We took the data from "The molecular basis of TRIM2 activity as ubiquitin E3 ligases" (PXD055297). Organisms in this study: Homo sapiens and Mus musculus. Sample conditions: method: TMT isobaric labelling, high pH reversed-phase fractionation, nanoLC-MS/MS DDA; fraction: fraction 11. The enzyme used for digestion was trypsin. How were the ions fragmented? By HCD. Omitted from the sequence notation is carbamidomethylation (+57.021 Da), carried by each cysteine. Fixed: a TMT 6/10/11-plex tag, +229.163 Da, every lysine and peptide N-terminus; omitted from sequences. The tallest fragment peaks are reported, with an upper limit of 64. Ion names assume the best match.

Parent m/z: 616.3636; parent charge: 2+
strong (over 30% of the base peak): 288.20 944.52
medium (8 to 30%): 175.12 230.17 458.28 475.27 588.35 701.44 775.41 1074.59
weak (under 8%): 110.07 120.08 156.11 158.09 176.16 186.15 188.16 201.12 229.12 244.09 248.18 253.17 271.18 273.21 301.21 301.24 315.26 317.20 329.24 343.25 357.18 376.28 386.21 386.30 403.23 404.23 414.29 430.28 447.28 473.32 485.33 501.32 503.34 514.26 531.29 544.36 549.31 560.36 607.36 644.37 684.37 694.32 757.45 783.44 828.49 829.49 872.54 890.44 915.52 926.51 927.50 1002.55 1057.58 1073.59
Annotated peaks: y(1) +R = 175.12 | y(2) +L = 288.20 | y(3) +D = 403.23 | y(4) +Q = 531.29 | y(5) +L = 644.37 | y(6) +L = 757.45 | y(7) +A = 828.49 | y(8) +S = 915.52 | b(1) +S = 317.20 | b(2) +S = 404.23 | b(3) +A = 475.27 | b(4) +L = 588.35 | b(5) +L = 701.44 | b(6) +Q = 829.49 | b(7) +D = 944.52 | y(1)-NH3 = 158.09 | y(2)-NH3 = 271.18 | y(3)-NH3 = 386.21 | y(4)-NH3 = 514.26 | b(7)-H2O = 926.51 | b(7)-NH3 = 927.50 | a(3) = 447.28 | a(4) = 560.36 | parent-H2O(2+) = 607.36 | int. DL-CO = 201.12 | int. DL = 229.12 | int. QD = 244.09 | int. LQD = 357.18 | whole tag = 230.17
Interpretation: SSALLQDLR
Certainty: secure
Alternative assignments: -
Matched intensity: 69%
Backbone bonds with an ion: 8 of 8
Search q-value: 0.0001
Taxon: Mus musculus